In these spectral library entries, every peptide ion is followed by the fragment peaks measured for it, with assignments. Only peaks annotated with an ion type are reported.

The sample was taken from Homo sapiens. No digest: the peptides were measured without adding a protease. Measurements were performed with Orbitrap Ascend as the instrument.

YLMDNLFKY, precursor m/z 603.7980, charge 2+
	120.081/270 immonium F
	136.076/999 immonium Y
	182.081/242 y1+
	249.160/848 a2+
	276.171/84 int(FK)
	277.156/175 b2+
	310.176/127 y2+
	361.120/103 int(MDN)
	375.204/59 int(NLF)
	457.244/71 y3+
	474.202/83 int(LMDN)
	684.367/95 y5+
	799.400/317 y6+
	930.440/758 y7+
	1043.519/145 y8+
Confidence in the match: 99%